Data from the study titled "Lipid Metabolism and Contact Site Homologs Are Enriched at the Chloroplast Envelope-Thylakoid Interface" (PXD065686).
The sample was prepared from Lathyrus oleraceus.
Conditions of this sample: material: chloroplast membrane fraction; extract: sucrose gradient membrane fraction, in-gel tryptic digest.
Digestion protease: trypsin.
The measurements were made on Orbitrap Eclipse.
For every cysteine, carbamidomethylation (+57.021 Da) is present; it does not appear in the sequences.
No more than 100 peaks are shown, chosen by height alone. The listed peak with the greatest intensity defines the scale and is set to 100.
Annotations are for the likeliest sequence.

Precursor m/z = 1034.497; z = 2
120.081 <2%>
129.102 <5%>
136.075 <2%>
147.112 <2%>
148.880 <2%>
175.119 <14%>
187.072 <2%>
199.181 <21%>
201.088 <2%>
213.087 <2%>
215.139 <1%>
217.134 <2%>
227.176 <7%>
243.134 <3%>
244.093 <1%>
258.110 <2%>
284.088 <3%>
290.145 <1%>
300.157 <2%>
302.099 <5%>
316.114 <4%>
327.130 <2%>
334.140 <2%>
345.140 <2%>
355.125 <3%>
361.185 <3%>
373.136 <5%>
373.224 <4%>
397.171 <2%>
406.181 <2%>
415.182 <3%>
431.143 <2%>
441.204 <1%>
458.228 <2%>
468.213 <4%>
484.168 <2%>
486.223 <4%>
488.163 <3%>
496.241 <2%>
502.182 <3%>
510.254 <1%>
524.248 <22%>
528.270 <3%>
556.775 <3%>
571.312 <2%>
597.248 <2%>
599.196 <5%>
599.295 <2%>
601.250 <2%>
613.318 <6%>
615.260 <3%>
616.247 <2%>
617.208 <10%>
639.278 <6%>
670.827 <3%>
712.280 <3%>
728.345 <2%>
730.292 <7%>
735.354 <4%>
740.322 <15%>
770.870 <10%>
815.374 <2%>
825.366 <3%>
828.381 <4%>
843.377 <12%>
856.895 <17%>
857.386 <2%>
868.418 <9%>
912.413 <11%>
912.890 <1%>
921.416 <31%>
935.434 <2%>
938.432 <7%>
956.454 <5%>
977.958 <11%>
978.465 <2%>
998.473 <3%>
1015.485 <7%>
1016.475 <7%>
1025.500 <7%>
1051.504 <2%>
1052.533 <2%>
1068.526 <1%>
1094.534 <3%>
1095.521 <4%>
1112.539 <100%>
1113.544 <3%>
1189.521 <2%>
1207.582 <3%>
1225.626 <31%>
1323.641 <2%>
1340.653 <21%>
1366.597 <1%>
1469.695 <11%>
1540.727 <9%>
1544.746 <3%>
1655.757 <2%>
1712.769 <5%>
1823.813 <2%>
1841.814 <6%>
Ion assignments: 175.119 is y1; 290.145 is y2; 361.185 is y3; 524.248 is y4; 639.278 is y5; 740.322 is y6; 868.418 is y7; 1015.485 is y8; 1112.539 is y9; 556.775 is y9^2+; 1225.626 is y10; 613.318 is y10^2+; 1340.653 is y11; 670.827 is y11^2+; 1469.695 is y12; 735.354 is y12^2+; 1540.727 is y13; 770.870 is y13^2+; 1655.757 is y14; 828.381 is y14^2+; 1712.769 is y15; 856.895 is y15^2+; 1841.814 is y16; 921.416 is y16^2+; 977.958 is y17^2+; 227.176 is b2; 528.270 is b5; 728.345 is b7; 843.377 is b8; 956.454 is b9; 1544.746 is b14; 998.473 is y8-NH3; 1094.534 is y9-H2O; 1095.521 is y9-NH3; 1323.641 is y11-NH3; 1823.813 is y16-H2O; 912.413 is y16-H2O^2+; 912.890 is y16-NH3^2+; 510.254 is b5-H2O; 825.366 is b8-H2O; 199.181 is a2; 815.374 is a8; 1025.500 is prec-H2O^2+; 187.072 is EG internal; 201.088 is AE internal; 215.139 is IE-CO internal; 243.134 is IE internal; 244.093 is GDA internal; 284.088 is EGD-H2O internal; 300.157 is IEG internal; 302.099 is EGD internal; 316.114 is DAE internal; 373.136 is EGDA internal; 373.224 is PFK internal; 415.182 is IEGD internal; 431.143 is DAED internal; 120.081 is F immonium; 136.075 is Y immonium; 978.465 is y17^2+ isotope; 1113.544 is y9 isotope
First choice: IIEGDAEDLPFKTDYADR (very strong)
Mods: none | Molecular formula: C91H138N22O33 | Matched intensity: 81% | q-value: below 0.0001 | From protein: MPBQ/MBSQ family SAM-binding methyltransferase profile domain-containing protein (KIW84_061622, A0A9D4W4Q2) | Location: 171-188 | Organism: Pisum sativum | Residues the ladder does not order: none